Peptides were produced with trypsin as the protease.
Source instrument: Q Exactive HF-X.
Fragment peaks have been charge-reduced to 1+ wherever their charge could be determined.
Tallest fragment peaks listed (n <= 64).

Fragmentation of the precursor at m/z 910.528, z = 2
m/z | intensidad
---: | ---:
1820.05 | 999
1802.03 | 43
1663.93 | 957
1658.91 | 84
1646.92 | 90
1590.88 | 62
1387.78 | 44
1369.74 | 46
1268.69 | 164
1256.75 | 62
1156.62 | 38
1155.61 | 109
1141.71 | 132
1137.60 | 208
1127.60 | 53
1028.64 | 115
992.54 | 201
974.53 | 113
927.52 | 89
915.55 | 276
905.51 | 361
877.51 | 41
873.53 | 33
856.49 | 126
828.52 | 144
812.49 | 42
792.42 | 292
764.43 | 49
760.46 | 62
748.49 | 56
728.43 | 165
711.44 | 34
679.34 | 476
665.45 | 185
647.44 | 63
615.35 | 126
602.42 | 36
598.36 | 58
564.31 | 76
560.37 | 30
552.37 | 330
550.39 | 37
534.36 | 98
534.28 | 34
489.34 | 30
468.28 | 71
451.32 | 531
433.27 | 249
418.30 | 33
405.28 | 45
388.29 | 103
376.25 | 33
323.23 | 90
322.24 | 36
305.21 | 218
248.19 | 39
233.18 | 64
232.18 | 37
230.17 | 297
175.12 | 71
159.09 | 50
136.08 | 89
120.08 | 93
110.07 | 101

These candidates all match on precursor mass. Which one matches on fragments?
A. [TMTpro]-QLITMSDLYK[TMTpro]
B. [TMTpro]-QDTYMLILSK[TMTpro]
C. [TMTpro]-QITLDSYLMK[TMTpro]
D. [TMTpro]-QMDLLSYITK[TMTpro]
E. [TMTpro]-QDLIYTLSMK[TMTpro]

Candidate D, [TMTpro]-QMDLLSYITK[TMTpro]. Matched b and y ions: 4 for A, 4 for B, 4 for C, 18 for D and 4 for E.

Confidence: 99%
Identified fragments: imm Y = 136.08, intact tag = 305.21, a(1) = 405.28, b(1) = 433.27, y(1) = 451.32, y(2)-H2O = 534.36, y(2) = 552.37, b(2) = 564.31, y(3)-H2O = 647.44, y(3) = 665.45, b(3) = 679.34, a(4) = 764.43, b(4) = 792.42, y(4) = 828.52, a(5) = 877.51, b(5) = 905.51, y(5) = 915.55, b(6)-H2O = 974.53, b(6) = 992.54, y(6) = 1028.64, a(7) = 1127.60, b(7)-H2O = 1137.60, y(7) = 1141.71, b(7) = 1155.61, y(8) = 1256.75, b(8) = 1268.69, b(9) = 1369.74, y(9) = 1387.78, precursor = 1820.05